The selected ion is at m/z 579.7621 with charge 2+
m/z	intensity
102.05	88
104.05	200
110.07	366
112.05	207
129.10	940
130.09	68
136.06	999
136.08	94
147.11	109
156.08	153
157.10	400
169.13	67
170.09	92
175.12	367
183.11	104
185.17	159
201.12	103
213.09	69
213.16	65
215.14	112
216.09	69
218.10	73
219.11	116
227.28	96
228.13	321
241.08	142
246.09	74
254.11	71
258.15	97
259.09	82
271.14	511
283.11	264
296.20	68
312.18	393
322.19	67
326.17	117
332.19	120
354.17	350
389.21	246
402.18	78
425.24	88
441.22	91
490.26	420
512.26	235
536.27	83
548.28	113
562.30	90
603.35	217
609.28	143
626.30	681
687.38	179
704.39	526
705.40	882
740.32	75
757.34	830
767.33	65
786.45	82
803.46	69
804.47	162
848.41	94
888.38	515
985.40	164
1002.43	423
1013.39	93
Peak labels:
y1 175.12
y2 312.18
y3 441.22
y4 512.26
y5 626.30
y6 757.34
y7 888.38
y8 1002.43
b1 157.10
b2 271.14
b3 402.18
y5-NH3 609.28
y6-NH3 740.32
y8-NH3 985.40
b2-NH3 254.11
a1 129.10
NM-CO internal 218.10
NM internal 246.09
Imm-E 102.05
Imm-M 104.05
Imm-H 110.07
Proposed peptide: [Carbamyl]-LNMMNAEHR (confidence 85%)
PTMs: carbamylation on the N-terminus
Formula: C45H75N17O15S2
Theoretical neutral mass: 1157.5070 Da
Mass error: +2.3 ppm
Share of listed intensity explained: 47%
Backbone bonds with an ion: 8 of 8
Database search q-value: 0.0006
Stretches of unproven order: none

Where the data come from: Proteins were cut into peptides with trypsin. MS2 fragmentation method: HCD.